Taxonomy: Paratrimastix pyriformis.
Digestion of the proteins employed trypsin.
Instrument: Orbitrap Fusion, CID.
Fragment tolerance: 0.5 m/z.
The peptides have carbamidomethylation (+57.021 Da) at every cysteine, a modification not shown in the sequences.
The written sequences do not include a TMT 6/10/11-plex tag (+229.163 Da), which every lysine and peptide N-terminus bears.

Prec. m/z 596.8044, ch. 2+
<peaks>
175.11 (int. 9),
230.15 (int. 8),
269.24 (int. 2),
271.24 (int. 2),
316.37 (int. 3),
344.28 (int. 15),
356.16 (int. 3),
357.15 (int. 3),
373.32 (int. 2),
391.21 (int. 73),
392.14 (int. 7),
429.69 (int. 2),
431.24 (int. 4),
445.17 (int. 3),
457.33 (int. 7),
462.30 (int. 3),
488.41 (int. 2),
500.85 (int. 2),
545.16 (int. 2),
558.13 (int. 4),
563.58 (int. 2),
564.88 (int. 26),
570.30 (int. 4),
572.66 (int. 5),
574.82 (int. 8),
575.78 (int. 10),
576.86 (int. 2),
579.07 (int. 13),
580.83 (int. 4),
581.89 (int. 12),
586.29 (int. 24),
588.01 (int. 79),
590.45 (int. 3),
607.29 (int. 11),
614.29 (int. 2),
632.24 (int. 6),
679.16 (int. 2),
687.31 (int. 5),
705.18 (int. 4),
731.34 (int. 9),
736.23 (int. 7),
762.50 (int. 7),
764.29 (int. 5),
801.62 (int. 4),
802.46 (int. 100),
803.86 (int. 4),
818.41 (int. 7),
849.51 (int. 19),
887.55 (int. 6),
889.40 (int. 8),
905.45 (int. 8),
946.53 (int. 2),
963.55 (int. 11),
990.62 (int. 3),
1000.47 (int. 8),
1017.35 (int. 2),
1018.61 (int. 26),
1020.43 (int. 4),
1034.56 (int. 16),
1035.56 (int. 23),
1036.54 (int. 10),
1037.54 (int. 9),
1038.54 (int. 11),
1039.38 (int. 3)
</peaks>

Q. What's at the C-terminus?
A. R, that is, arginine.

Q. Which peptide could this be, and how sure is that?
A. NLETDSER
Est. probability: 99%

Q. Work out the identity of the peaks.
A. 175.11 is y1; 391.21 is y3; 607.29 is y5; 849.51 is y7; 344.28 is b1; 457.33 is b2; 586.29 is b3; 802.46 is b5; 889.40 is b6; 1018.61 is b7; 1000.47 is b7-H2O; 316.37 is a1; 588.01 is p-H2O^2+; 392.14 is y3 13C

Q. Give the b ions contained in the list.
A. b1, b2, b3, b5, b6 and b7.